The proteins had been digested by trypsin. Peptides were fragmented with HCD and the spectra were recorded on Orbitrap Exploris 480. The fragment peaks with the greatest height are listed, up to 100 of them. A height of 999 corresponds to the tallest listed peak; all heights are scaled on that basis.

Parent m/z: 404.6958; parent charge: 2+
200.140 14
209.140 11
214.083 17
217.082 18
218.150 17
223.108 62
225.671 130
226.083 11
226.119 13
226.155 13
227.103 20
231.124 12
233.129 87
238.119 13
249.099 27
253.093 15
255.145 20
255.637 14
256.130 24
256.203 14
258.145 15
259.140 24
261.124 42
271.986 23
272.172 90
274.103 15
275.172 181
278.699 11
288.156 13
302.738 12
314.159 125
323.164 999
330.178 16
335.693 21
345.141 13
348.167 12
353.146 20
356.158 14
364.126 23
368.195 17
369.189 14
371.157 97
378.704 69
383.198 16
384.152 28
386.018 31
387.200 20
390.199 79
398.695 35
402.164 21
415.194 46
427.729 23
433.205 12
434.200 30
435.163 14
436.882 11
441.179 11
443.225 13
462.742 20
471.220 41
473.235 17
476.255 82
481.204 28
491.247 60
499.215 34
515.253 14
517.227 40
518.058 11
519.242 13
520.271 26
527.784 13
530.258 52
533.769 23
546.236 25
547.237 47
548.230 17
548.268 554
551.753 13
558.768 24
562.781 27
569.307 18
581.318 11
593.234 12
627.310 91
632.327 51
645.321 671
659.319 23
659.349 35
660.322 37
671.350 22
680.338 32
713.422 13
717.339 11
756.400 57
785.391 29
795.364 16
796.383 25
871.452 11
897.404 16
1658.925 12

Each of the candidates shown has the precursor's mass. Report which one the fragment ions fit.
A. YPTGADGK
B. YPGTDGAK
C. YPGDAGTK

B, sequence YPGTDGAK. Matching the b and y ions to the spectrum gives 5 for A, 8 for B and 5 for C.

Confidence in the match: confident
Ion assignments: y7²⁺ 323.164; y7 645.321; y6 548.268; y3 275.172; y7-H2O²⁺ 314.159; internal-PGTD 371.157; y7-H2O 627.310; a2 233.129; y4 390.199; y5 491.247; y6-H2O 530.258; b2 261.124; internal-PGTDGA 499.215; internal-PGT 256.130; internal-TD 217.082; y5-H2O 473.235; y2 218.150; internal-GTD 274.103; y3-NH3 258.145; y2-H2O 200.140; internal-PGT-H2O 238.119; internal-TDGA 345.141